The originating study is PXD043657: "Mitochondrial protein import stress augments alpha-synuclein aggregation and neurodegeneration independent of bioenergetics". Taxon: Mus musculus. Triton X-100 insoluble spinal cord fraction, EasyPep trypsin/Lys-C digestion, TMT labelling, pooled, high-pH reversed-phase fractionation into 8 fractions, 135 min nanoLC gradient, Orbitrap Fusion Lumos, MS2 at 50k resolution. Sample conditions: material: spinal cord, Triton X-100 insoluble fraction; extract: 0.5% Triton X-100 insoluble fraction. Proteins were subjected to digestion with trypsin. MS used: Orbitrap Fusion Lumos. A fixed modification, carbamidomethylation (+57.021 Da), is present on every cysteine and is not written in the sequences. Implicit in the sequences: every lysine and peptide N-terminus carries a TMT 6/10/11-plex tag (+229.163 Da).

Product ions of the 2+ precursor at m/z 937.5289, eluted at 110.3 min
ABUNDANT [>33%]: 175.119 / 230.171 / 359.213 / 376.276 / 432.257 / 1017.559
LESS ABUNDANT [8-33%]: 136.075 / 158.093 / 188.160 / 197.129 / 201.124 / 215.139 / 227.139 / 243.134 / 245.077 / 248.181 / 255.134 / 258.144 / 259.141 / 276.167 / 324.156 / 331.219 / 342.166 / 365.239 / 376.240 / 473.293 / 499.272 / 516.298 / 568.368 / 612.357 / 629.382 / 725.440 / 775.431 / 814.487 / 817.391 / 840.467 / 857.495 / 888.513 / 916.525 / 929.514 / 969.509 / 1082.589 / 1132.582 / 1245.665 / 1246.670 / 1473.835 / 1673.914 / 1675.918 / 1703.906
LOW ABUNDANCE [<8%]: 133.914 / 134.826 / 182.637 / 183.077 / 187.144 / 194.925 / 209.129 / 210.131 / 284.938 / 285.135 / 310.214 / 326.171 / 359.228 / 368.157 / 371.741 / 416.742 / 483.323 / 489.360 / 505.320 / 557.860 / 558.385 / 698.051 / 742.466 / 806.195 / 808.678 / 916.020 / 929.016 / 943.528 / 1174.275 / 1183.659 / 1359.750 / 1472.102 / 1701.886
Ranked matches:
1. ER[+0.9840]LLDELTLEGVTR [moderate]
Observed mass: 1873.043 Da
Annotation: 175.119 (y1), 276.167 (y2), 432.257 (y4), 775.431 (y7), 888.513 (y8), 1017.559 (y9), 1132.582 (y10), 1245.665 (y11), 359.213 (b1), 516.298 (b2), 629.382 (b3), 742.466 (b4), 857.495 (b5), 158.093 (y1-NH3), 259.141 (y2-NH3), 499.272 (b2-NH3), 612.357 (b3-NH3), 725.440 (b4-NH3), 840.467 (b5-NH3), 969.509 (b6-NH3), 1082.589 (b7-NH3), 331.219 (a1), 929.016 (p-NH3^2), 187.144 (internal LT-CO), 197.129 (internal LT-H2O), 201.124 (internal VT), 215.139 (internal LT), 243.134 (internal EL), 245.077 (internal DE), 258.144 (internal GVT), 230.171 (intact tag), 1246.670 (y11+i)